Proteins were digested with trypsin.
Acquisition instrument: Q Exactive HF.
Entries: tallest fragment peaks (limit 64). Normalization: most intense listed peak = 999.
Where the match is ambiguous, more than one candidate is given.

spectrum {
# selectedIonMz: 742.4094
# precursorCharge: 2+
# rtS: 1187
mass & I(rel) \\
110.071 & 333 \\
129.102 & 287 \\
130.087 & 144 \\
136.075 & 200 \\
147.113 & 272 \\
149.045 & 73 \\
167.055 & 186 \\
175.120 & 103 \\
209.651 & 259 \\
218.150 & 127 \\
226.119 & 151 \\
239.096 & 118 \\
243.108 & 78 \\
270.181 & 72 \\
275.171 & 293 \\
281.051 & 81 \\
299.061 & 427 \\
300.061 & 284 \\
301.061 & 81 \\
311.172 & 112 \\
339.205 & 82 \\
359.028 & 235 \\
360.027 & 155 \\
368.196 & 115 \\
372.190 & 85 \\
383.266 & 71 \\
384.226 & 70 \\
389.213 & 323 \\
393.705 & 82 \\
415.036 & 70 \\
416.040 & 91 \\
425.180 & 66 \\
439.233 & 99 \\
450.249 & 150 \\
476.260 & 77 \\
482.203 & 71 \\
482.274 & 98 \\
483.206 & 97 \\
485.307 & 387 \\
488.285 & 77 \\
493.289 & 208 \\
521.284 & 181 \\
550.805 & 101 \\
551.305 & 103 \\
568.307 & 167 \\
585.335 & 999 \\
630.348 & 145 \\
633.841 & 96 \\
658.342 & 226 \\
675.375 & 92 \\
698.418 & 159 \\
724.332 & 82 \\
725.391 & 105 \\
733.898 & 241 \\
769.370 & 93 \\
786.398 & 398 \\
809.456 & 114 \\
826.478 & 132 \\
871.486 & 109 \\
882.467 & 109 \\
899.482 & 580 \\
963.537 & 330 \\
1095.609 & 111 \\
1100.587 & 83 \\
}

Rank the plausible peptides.
LGVNHHQIPVNGAK (confident)

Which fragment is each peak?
{"110.071": "imm. H", "129.102": "y1-H2O", "130.087": "y1-NH3", "147.113": "y1", "218.150": "y2", "243.108": "int. NGA", "270.181": "b3", "275.171": "y3", "311.172": "int. PVN", "339.205": "int. QIP", "368.196": "int. PVNG", "372.190": "y4-NH3", "384.226": "b4", "389.213": "y4", "393.705": "b7++", "439.233": "int. PVNGA", "450.249": "b8++", "476.260": "int. HQIP", "482.274": "y9++", "488.285": "y5", "493.289": "a5", "521.284": "b5", "550.805": "y10++", "551.305": "y10++ M+1", "568.307": "y6-NH3", "585.335": "y6", "630.348": "a6", "633.841": "b12++", "658.342": "b6", "698.418": "y7", "733.898": "precursor-NH3++", "769.370": "b7-NH3", "786.398": "b7", "809.456": "y8-NH3", "826.478": "y8", "871.486": "a8", "882.467": "b8-NH3", "899.482": "b8", "963.537": "y9", "1095.609": "b10", "1100.587": "y10"}

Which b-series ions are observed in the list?
b3, b4, b5, b6, b7, b8, b10 and b12.

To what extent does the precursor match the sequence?
The calculated m/z equals 742.4100; accordingly, the error equals -0.9 ppm.